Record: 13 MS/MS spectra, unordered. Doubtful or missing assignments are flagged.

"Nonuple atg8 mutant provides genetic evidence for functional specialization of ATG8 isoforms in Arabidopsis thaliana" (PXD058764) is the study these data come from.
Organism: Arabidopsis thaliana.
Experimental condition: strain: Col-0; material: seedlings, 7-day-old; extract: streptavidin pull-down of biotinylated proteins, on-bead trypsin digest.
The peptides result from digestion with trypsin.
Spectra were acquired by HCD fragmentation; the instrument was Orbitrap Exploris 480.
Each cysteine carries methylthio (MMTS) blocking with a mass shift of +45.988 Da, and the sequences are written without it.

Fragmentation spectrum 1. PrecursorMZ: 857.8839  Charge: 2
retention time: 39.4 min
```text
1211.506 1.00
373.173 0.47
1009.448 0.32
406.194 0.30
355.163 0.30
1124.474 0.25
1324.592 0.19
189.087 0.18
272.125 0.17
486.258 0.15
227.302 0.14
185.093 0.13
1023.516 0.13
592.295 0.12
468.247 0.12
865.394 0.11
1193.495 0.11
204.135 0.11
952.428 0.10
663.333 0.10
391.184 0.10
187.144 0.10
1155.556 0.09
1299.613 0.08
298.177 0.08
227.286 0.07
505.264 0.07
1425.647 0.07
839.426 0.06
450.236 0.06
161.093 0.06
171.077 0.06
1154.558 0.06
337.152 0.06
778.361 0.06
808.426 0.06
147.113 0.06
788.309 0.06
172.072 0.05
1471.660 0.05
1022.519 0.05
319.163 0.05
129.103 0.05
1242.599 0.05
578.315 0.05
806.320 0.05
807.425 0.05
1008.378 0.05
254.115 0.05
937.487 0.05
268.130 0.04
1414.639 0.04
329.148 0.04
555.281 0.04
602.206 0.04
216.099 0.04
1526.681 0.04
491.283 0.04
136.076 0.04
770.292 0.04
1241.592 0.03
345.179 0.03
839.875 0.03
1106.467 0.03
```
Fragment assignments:
- y13, 1211.506
- b4-H2O, 373.173
- y11, 1009.448
- y4, 406.194
- y12, 1124.474
- y14, 1324.592
- b2, 189.087
- b3-H2O, 272.125
- b5-H2O, 486.258
- y6, 592.295
- y9, 865.394
- y13-H2O, 1193.495
- y2, 204.135
- y10, 952.428
- y7, 663.333
- b4, 391.184
- y5, 505.264
- y15, 1425.647
- a2, 161.093
- b2-H2O, 171.077
- y8, 778.361
- y1, 147.113
- y3, 319.163
- y1-H2O, 129.103
- y16, 1526.681
- int. ASVS, 345.179
- y12-H2O, 1106.467
Leading candidate: STTTISDGSSDASVSDGK, probability 99%

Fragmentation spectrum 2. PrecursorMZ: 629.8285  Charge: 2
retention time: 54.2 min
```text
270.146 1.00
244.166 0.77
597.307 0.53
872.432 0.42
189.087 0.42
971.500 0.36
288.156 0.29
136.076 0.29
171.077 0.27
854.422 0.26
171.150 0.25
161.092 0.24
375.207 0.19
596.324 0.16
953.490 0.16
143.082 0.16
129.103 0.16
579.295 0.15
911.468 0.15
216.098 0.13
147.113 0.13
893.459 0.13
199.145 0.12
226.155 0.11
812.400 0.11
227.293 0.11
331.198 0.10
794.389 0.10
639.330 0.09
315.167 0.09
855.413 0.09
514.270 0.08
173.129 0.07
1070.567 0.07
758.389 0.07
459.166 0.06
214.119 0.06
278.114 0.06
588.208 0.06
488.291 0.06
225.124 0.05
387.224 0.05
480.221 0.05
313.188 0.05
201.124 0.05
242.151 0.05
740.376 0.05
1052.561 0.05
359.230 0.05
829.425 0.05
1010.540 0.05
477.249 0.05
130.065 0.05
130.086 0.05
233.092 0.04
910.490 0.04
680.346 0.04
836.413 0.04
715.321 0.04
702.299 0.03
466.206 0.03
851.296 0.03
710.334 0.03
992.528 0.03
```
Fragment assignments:
- b3-H2O, 270.146
- y2, 244.166
- y7, 872.432
- b2, 189.087
- y8, 971.500
- b3, 288.156
- b2-H2O, 171.077
- y7-H2O, 854.422
- int. VV-CO, 171.150
- a2, 161.092
- y8-H2O, 953.490
- y1-H2O, 129.103
- int. NT, 216.098
- y1, 147.113
- int. VV, 199.145
- y2-H2O, 226.155
- int. VNT, 315.167
- y7-NH3, 855.413
- int. TV-CO, 173.129
- y9, 1070.567
- y6, 758.389
- int. VN, 214.119
- b4, 387.224
- int. VVN, 313.188
- int. TV, 201.124
- y6-H2O, 740.376
- y9-H2O, 1052.561
- a4, 359.230
- y8-H2O++, 477.249
- y1-NH3, 130.086
Leading candidate: STVVNTH[Oxidation]LM[Oxidation]PK, probability 70%

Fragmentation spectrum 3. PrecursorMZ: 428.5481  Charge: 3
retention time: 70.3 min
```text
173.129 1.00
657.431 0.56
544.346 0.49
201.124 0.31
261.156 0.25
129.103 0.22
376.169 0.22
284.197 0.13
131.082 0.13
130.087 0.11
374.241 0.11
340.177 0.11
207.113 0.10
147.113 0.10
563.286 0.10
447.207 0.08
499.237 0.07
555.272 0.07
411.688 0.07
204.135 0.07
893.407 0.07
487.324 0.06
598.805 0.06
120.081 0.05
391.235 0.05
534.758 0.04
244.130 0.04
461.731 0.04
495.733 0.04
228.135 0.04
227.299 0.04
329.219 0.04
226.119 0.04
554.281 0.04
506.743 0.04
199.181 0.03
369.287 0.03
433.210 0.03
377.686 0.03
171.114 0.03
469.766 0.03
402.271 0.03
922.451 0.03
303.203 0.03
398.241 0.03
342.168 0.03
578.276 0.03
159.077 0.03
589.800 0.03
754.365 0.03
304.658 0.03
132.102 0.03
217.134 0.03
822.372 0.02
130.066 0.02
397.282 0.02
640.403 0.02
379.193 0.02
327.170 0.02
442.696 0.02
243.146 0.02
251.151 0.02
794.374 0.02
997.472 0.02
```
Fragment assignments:
- y1-H2O, 129.103
- a2, 131.082
- y1-NH3, 130.087
- y1, 147.113
- y10++, 563.286
- b9, 893.407
- y11++, 598.805
- Imm-F, 120.081
- y3, 391.235
- y10-H2O++, 554.281
- y9++, 506.743
- b2, 159.077
- y11-H2O++, 589.800
- b8, 822.372
- a8, 794.374
Leading candidate: SAIVQVDAAPFK and a calcium ion in place of two protons (+37.947 Da), position not fixed by the fragments, probability 40%

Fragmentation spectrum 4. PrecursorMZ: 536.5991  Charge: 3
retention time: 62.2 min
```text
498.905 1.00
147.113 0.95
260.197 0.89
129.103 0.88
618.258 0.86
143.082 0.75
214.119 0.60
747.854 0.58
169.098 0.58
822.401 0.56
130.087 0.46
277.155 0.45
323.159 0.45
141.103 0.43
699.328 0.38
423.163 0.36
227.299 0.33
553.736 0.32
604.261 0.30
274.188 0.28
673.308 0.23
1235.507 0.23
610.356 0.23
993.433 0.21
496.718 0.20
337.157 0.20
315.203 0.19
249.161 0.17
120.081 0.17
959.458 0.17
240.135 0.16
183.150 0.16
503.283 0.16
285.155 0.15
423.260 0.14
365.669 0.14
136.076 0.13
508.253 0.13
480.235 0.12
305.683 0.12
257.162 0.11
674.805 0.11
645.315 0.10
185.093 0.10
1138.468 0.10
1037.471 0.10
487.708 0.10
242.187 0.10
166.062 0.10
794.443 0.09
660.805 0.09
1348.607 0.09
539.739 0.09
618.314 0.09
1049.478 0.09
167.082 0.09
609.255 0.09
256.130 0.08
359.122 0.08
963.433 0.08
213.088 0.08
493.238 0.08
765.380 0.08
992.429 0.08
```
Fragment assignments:
- y13+++, 498.905
- y1, 147.113
- y2, 260.197
- y1-H2O, 129.103
- y13++, 747.854
- y7, 822.401
- y1-NH3, 130.087
- y12++, 699.328
- int. PGH[Oxidation]D, 423.163
- int. PGH[Oxidation]DIH, 673.308
- Imm-F, 120.081
- y8, 959.458
- a2, 183.150
- y4, 503.283
- y8++, 480.235
- b12++, 674.805
- y2-H2O, 242.187
- b12, 1348.607
- y5, 618.314
- int. DNE, 359.122
- y6, 765.380
Leading candidate: LPGH[Oxidation]DIHGFDNEIK, probability 65% / LP[Oxidation]GHDIHGFDNEIK, probability 5%

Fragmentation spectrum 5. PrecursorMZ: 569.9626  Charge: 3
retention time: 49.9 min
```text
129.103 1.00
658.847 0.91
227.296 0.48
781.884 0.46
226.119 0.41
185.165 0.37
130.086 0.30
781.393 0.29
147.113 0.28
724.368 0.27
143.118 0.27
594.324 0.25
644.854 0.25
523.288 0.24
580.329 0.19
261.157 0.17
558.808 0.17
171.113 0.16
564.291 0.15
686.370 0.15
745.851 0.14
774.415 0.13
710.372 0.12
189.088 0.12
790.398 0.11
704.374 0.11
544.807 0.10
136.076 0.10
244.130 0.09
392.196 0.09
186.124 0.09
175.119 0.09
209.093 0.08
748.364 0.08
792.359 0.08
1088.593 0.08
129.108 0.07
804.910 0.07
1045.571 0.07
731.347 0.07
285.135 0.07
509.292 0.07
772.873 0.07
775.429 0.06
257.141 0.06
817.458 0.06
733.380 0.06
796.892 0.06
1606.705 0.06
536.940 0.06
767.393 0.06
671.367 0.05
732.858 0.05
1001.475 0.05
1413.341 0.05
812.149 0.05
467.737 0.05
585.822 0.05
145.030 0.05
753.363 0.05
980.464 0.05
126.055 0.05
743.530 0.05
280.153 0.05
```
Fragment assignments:
- y1-H2O, 129.103
- b11++, 658.847
- a2, 185.165
- y1-NH3, 130.086
- b13++, 781.393
- y1, 147.113
- b12++, 724.368
- b10++, 594.324
- b8++, 523.288
- y2, 261.157
- b9++, 558.808
- p-NH3+++, 564.291
- b6, 774.415
- y2-NH3, 244.130
- y3, 392.196
- y12++, 748.364
- y7, 792.359
- y13++, 804.910
- b8, 1045.571
- b13-NH3++, 772.873
- y13+++, 536.940
- y8++, 467.737
Leading candidate: VIERFEK[Methyl]EAAEMNK, probability 90%

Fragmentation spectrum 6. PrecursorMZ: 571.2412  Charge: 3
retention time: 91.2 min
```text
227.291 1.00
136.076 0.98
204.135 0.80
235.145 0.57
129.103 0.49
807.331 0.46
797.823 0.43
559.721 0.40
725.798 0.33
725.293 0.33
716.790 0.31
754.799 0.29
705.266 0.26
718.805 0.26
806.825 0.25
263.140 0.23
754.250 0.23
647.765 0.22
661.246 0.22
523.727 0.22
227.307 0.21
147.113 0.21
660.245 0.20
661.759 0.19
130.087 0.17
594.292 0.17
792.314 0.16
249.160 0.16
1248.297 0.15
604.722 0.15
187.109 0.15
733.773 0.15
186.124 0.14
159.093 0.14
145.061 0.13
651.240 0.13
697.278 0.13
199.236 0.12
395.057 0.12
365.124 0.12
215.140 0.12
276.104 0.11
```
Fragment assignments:
- Imm-Y, 136.076
- y2, 204.135
- a2, 235.145
- y1-H2O, 129.103
- y14++ M+1, 807.331
- y14-H2O++, 797.823
- y13++ M+1, 725.798
- y13++, 725.293
- y13-NH3++, 716.790
- y14++, 806.825
- b2, 263.140
- y1, 147.113
- y12-NH3++, 660.245
- y1-NH3, 130.087
- y6, 594.292
- y11++, 604.722
- y2-NH3, 187.109
- y2-H2O, 186.124
- Imm-W, 159.093
- int. GS, 145.061
- int. GSM, 276.104
Leading candidate: VYIQGSMWDGFADGK and a calcium ion in place of two protons (+37.947 Da), position not fixed by the fragments, probability 40%

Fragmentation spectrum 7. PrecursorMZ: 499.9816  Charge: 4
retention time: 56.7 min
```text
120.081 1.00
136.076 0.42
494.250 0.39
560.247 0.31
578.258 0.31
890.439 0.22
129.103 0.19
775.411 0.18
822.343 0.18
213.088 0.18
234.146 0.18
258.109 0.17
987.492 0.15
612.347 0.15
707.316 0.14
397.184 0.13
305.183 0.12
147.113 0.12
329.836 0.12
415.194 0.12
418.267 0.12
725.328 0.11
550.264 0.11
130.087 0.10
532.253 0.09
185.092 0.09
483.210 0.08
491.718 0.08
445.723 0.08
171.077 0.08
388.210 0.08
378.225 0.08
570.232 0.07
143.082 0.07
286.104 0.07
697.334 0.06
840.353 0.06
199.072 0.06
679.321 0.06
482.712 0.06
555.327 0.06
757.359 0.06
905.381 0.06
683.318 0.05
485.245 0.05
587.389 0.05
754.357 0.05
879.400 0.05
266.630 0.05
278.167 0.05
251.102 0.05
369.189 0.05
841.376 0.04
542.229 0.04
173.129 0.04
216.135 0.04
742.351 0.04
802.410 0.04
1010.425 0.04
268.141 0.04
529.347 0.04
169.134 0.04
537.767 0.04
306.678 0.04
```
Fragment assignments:
- Imm-F, 120.081
- Imm-Y, 136.076
- y9++, 494.250
- b4-H2O, 560.247
- b4, 578.258
- y8, 890.439
- y1-H2O, 129.103
- y7, 775.411
- b6-H2O, 822.343
- int. PD, 213.088
- y2, 234.146
- y9, 987.492
- y6, 612.347
- b5-H2O, 707.316
- b3-H2O, 397.184
- y3, 305.183
- y1, 147.113
- y9+++, 329.836
- b3, 415.194
- y4, 418.267
- b5, 725.328
- a4, 550.264
- y1-NH3, 130.087
- int. SP, 185.092
- y8++, 445.723
- int. T[Dehydrated]S, 171.077
- y7++, 388.210
- int. PDYGH, 570.232
- int. T[Dehydrated]S-CO, 143.082
- int. DT[Dehydrated]S, 286.104
- a5, 697.334
- b6, 840.353
- int. DT[Dehydrated], 199.072
- y5, 555.327
- b7-H2O, 905.381
- int. PDYGHL, 683.318
- y9-H2O++, 485.245
- y5++, 278.167
- y2-H2O, 216.135
- b8, 1010.425
- b2-H2O, 268.141
- y10++, 537.767
- y6++, 306.678
Leading candidate: EREYFDT[Dehydrated]SPDYGHLASK, probability 80% / EREYFD[Dehydrated]TSPDYGHLASK, probability 10%

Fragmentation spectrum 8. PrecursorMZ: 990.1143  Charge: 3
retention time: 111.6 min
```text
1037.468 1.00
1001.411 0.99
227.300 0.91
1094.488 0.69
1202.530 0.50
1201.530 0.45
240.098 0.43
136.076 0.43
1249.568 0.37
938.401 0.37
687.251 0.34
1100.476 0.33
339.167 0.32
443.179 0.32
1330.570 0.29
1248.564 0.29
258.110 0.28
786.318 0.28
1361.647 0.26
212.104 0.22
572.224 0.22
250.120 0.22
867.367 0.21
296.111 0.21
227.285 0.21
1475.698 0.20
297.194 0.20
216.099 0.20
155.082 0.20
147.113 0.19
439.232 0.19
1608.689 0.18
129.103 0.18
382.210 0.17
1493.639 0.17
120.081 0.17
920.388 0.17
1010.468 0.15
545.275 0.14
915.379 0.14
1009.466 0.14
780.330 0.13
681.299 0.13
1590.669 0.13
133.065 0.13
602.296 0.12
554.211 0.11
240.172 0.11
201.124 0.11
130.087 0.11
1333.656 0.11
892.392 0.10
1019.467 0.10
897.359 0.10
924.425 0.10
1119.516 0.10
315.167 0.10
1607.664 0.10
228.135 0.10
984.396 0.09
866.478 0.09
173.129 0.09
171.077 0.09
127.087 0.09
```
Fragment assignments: none made
Leading candidate: none found

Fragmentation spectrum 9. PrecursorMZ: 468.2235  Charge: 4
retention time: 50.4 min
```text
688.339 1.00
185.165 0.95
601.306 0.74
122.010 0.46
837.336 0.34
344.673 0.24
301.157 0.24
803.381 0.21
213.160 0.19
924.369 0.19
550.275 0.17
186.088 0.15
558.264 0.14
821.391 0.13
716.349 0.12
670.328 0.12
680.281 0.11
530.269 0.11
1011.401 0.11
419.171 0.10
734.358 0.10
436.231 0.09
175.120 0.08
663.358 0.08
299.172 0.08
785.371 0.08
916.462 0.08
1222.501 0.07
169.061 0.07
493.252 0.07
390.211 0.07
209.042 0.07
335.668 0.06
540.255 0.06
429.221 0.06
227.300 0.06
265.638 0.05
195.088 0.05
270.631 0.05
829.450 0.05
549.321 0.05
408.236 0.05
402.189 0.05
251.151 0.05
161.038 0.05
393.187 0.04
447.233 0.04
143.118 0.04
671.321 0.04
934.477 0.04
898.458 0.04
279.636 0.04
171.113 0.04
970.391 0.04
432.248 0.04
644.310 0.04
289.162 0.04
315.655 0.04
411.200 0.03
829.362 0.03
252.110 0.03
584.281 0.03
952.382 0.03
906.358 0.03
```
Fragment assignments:
- y7, 688.339
- a2, 185.165
- y6, 601.306
- y8, 837.336
- y7++, 344.673
- y6++, 301.157
- b2, 213.160
- y9, 924.369
- int. GQ, 186.088
- y7-H2O, 670.328
- y14++, 680.281
- y5, 530.269
- y10, 1011.401
- y8++, 419.171
- int. GQLH, 436.231
- y1, 175.120
- int. LGQ, 299.172
- y13, 1222.501
- y3, 390.211
- y7-H2O++, 335.668
- y4-H2O, 429.221
- y5++, 265.638
- int. HG, 195.088
- int. LH, 251.151
- y4, 447.233
- int. LG-CO, 143.118
- int. LG, 171.113
- y2, 289.162
- y17++, 829.362
- int. HGG, 252.110
- y6-NH3, 584.281
- y9-H2O, 906.358
Leading candidate: VLGQLHGGPSSCSAT[Dehydrated]GTNR, probability 85%

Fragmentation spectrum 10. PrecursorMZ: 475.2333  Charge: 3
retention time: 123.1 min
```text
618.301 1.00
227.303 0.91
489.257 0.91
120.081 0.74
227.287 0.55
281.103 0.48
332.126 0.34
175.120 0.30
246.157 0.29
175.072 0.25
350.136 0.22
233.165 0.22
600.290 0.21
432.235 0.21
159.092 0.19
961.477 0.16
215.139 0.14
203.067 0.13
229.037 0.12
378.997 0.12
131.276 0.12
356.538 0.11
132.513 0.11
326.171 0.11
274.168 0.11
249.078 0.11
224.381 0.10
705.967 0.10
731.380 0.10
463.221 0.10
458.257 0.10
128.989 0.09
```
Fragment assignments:
- y5, 618.301
- y4, 489.257
- Imm-F, 120.081
- b3-H2O, 332.126
- y1, 175.120
- y2, 246.157
- a2, 175.072
- b3, 350.136
- y5-H2O, 600.290
- y3, 432.235
- Imm-W, 159.092
- y8, 961.477
- int. TL, 215.139
- b2, 203.067
- y6, 731.380
- b4, 463.221
Leading candidate: N[Deamidated]SFIETLEGWAR, probability 98%

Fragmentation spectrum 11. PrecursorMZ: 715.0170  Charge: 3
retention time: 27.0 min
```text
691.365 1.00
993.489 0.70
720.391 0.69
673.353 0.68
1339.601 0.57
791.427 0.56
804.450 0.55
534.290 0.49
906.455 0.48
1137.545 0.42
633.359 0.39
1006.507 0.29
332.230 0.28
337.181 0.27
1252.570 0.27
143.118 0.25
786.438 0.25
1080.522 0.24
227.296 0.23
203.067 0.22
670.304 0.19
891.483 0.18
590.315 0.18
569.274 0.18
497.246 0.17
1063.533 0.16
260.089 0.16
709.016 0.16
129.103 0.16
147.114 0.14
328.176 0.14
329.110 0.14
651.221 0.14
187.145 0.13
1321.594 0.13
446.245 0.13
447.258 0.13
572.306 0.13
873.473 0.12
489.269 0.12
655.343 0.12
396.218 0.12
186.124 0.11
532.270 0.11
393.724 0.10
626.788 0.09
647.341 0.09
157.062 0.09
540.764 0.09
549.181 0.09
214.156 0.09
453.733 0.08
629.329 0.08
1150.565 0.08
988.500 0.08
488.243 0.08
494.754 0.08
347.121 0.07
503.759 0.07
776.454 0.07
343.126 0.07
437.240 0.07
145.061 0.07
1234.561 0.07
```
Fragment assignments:
- y6, 691.365
- b9, 993.489
- y6-H2O, 673.353
- b13, 1339.601
- y7, 804.450
- b11, 1137.545
- y9, 1006.507
- y6-H2O++, 337.181
- y7-H2O, 786.438
- b10, 1080.522
- int. SD, 203.067
- b13++, 670.304
- b11++, 569.274
- b9++, 497.246
- y10, 1063.533
- int. GSD, 260.089
- p-H2O+++, 709.016
- y1-H2O, 129.103
- y1, 147.114
- b13-H2O, 1321.594
- y10++, 532.270
- y7-H2O++, 393.724
- b10++, 540.764
- y11, 1150.565
- y9-H2O, 988.500
- b9-H2O++, 488.243
- y9-H2O++, 494.754
- int. SGSD, 347.121
- y9++, 503.759
- int. GS, 145.061
Leading candidate: LDGSRIDVISGSDLETSNIK and an aluminium ion in place of three protons (+23.958 Da), position not fixed by the fragments, probability 35%

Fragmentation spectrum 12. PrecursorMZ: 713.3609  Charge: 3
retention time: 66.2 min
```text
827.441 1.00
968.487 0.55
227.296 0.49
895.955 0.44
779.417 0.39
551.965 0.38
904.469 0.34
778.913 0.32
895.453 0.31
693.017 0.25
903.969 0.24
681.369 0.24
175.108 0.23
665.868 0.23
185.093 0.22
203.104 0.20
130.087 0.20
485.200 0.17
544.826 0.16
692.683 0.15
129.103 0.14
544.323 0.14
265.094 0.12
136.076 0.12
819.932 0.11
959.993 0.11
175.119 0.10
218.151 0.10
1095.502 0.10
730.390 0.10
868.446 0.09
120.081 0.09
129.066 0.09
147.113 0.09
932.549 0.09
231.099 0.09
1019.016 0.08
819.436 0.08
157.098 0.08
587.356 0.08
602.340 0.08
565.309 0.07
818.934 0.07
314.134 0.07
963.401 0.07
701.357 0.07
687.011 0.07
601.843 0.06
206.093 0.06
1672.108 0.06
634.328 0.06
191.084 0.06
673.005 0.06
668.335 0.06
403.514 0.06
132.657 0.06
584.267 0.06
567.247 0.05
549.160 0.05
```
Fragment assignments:
- y15++, 827.441
- y17++, 968.487
- y16-NH3++ M+1, 895.955
- y14++ M+1, 779.417
- y16++ M+1, 904.469
- y14++, 778.913
- y16-NH3++, 895.453
- y16++, 903.969
- a2, 175.108
- y12++, 665.868
- b2-H2O, 185.093
- b2, 203.104
- b4, 485.200
- y10++ M+1, 544.826
- int. GV-CO, 129.103
- y10++, 544.323
- y15-NH3++ M+2, 819.932
- y1, 175.119
- y13++, 730.390
- Imm-F, 120.081
- int. TE, 231.099
- y18++, 1019.016
- y15-NH3++ M+1, 819.436
- int. GV, 157.098
- y11++ M+1, 602.340
- y5, 565.309
- y15-NH3++, 818.934
- b3-H2O, 314.134
- y11++, 601.843
Leading candidate: TTEH[Oxidation]PPEQDRPGVIGSVFR, probability 75%

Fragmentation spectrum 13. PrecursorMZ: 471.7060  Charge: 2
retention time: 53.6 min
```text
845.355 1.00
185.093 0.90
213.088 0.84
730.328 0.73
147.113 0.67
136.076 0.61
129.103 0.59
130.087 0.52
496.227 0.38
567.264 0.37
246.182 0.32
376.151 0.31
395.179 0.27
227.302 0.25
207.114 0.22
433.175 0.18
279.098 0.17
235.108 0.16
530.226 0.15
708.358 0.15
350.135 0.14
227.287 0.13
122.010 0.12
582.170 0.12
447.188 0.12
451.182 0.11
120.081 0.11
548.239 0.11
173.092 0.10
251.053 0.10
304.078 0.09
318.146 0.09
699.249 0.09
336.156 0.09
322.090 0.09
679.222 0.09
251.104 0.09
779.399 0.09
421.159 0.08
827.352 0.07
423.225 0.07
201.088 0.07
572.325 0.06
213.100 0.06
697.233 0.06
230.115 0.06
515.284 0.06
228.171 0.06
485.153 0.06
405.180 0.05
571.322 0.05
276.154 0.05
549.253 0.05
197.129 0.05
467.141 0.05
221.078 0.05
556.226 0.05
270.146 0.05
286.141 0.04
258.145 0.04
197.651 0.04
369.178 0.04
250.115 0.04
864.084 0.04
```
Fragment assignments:
- y7, 845.355
- a2, 185.093
- b2, 213.088
- y6, 730.328
- y1, 147.113
- Imm-Y, 136.076
- y1-H2O, 129.103
- y1-NH3, 130.087
- y4, 496.227
- y5, 567.264
- y2, 246.182
- b3, 376.151
- y3, 395.179
- int. YA-CO, 207.114
- int. DY, 279.098
- int. YA, 235.108
- b5-H2O, 530.226
- int. DYA, 350.135
- b4, 447.188
- int. DYAT, 451.182
- b5, 548.239
- int. AT, 173.092
- int. TC, 251.053
- int. ATC-H2O, 304.078
- int. YAT-H2O, 318.146
- int. YAT, 336.156
- int. ATC, 322.090
- b6-H2O, 679.222
- int. DY-CO, 251.104
- int. ATCV, 421.159
- y7-H2O, 827.352
- b6, 697.233
- y2-H2O, 228.171
- int. YATC, 485.153
- y5-H2O, 549.253
Leading candidate: PDYATCVK, probability 99%